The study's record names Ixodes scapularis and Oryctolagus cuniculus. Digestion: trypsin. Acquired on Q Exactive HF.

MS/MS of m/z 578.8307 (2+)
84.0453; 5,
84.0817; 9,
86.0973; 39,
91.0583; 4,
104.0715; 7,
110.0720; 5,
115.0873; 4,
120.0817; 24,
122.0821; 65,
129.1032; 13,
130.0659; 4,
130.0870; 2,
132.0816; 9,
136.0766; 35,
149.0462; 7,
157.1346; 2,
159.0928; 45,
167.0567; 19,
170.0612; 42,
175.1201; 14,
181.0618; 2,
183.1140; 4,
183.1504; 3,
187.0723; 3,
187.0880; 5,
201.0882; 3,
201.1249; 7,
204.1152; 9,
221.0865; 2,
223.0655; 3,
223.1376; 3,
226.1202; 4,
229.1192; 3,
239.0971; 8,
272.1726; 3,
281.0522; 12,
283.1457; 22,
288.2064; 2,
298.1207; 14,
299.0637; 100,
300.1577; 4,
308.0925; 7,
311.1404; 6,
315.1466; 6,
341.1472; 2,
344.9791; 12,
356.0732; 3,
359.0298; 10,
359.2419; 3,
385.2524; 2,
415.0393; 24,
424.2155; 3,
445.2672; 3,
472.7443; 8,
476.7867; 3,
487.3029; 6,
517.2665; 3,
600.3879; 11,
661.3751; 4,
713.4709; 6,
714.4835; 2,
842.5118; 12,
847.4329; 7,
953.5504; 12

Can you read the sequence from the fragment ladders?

From precursor m/z 578.8307 and charge 2+, the neutral mass comes to 1155.647 Da.

y fragments, read from the C-terminus, starting with one water and one proton (19.018):
y1 175.1201: +156.1023 = R
y2 288.2064: +113.0863 = L/I
y3 359.2419: +71.0355 = A
y4 487.3029: +128.0610 = Q
y5 600.3879: +113.0850 = L/I
y6 713.4709: +113.0830 = L/I
y7 842.5118: +129.0409 = E
Spacing between the final y ion and MH+: 314.14 = a mass that would fit Q + W

So far the sequence reads {314.14}ELLQALR, with masses in place of the unread parts. Each L may be isoleucine.

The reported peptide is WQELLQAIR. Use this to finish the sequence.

Gap 314.14 -> WQ (314.138)
Peptide mass: 1155.640 Da (calculated).

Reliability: near certain, 99%
Labelled peaks: 84.0453 = imm. E-H2O; 86.0973 = imm. L/I; 159.0928 = imm. W; 175.1201 = y1; 288.2064 = y2; 298.1207 = b2-NH3; 315.1466 = b2; 359.2419 = y3; 476.7867 = y8-H2O++; 487.3029 = y4; 600.3879 = y5; 713.4709 = y6; 842.5118 = y7; 953.5504 = y8-NH3